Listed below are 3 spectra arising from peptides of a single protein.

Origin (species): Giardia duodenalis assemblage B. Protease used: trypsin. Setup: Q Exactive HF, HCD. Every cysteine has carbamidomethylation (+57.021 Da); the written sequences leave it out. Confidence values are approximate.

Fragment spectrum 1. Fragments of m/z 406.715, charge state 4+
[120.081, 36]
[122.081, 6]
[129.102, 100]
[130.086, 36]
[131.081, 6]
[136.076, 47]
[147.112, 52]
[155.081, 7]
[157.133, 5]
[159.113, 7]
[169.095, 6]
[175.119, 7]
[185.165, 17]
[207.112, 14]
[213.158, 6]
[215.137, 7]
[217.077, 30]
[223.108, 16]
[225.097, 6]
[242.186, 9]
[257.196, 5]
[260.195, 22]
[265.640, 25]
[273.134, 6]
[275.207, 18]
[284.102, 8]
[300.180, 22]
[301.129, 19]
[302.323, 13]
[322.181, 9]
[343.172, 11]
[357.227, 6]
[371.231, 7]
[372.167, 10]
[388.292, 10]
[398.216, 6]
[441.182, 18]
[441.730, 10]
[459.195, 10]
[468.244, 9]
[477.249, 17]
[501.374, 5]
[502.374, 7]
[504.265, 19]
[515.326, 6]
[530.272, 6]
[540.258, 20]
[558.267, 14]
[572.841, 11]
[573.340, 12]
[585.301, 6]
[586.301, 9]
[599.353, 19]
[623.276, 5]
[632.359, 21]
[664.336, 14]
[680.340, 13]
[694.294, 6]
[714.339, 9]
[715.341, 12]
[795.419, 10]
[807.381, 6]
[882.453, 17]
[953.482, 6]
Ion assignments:
ion	m/z
y1	147.11
y2	260.20
y4	504.27
y5	632.36
y6	795.42
y6^2	398.22
y7	882.45
y7^2	441.73
y8	953.48
y8^2	477.25
b3	372.17
b4	459.20
b5	558.27
y1-H2O	129.10
y1-NH3	130.09
y2-H2O	242.19
y3-H2O	371.23
y8-H2O^2	468.24
b4-H2O	441.18
b5-H2O	540.26
a2	207.11
a5	530.27
Y immonium	136.08
Interpretation: AYHSVIASYKDEIK (secure, 99%)
Likely also present: ADRLEELIKK (3+), giving y2 275.21, b3 343.17, y3 388.29, y4 501.37, b5 585.30, b6 714.34

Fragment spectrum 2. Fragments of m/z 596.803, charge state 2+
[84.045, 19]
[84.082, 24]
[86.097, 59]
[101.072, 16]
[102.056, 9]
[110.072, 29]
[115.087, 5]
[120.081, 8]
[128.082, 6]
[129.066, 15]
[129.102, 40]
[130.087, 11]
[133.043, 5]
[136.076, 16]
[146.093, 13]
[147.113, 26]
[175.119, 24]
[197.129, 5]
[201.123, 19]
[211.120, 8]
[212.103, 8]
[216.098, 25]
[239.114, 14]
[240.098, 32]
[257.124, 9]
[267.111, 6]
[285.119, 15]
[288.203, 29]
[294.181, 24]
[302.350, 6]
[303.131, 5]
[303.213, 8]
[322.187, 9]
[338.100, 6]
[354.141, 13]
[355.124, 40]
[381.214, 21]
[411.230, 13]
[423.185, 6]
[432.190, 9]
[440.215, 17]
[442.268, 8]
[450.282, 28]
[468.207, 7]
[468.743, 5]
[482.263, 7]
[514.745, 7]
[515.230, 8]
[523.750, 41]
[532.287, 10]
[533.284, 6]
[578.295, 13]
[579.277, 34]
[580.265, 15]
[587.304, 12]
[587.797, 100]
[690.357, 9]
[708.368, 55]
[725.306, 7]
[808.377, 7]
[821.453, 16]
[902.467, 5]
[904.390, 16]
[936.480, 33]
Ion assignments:
ion	m/z
y1	147.11
y2	303.21
y3	450.28
y5	708.37
y6	821.45
y6^2	411.23
y7	936.48
y7^2	468.74
b2	257.12
b8^2	523.75
y1-H2O	129.10
y1-NH3	130.09
y5-H2O	690.36
b2-H2O	239.11
b2-NH3	240.10
b3-H2O	354.14
b3-NH3	355.12
b4-NH3	468.21
b6-H2O	725.31
b8-H2O^2	514.75
a1	101.07
p-H2O^2	587.80
E-H2O immonium	84.05
K-NH3 immonium	84.08
L/I immonium	86.10
E immonium	102.06
F immonium	120.08
Interpretation: QQDIEEFRK (secure, 99%)

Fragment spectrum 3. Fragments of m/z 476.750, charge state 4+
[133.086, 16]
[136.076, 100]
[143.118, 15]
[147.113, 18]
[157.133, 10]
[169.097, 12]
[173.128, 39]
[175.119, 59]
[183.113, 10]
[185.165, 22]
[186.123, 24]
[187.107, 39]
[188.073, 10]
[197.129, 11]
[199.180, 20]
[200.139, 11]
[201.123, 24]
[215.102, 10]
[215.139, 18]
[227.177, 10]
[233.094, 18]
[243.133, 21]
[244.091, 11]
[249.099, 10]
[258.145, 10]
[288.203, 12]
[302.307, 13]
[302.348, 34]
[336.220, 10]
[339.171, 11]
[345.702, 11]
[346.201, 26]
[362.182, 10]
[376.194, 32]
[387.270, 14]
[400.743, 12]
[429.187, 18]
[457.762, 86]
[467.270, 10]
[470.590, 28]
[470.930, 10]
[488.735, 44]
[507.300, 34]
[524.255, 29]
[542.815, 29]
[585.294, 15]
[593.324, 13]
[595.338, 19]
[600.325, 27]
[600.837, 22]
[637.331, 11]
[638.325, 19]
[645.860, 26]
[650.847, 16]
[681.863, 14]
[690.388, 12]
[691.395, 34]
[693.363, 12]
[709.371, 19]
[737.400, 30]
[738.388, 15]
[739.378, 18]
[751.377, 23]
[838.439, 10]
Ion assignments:
ion	m/z
y1	175.12
y5^2	336.22
y6^2	400.74
y7^2	457.76
y8^2	507.30
y9^2	542.82
y10^2	600.33
y11^2	681.86
y12^2	738.39
b3	429.19
b4-H2O	524.26
Y immonium	136.08
Interpretation: YQHLYDAVNEQVLRR (secure, 99%)

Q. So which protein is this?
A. SALP-1/ Assemblin/beta giardin family protein (QR46_1406, A0A132NY22).

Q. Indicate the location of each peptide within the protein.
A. YQHLYDAVNEQVLRR (107-121), QQDIEEFRK (122-130), AYHSVIASYKDEIK (178-191).

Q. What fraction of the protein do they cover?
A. Residues covered: 38; residues in the protein: 255; coverage: 15%.